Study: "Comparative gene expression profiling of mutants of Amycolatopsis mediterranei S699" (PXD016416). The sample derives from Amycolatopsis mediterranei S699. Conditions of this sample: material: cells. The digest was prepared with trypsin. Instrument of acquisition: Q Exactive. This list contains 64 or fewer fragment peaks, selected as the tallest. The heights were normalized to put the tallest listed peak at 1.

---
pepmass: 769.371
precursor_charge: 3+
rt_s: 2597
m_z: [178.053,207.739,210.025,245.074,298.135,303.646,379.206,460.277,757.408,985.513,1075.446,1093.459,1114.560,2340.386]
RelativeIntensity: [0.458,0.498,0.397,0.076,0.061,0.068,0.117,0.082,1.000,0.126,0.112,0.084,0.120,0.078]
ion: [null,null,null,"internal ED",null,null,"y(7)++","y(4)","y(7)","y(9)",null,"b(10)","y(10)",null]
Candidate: GEVQKGEDYSVEDIPAELAEK
ID confidence: 0.90
Molecular formula: C99H156N24O39 | Monoisotopic mass: 2305.0962 Da | Intensity explained: 49% | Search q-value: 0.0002 | Protein: Elongation factor G (fusA, A0A9R0NRC4) | Residues: 190-210 | Organism: Amycolatopsis mediterranei | Neutral mass: 2305.091 Da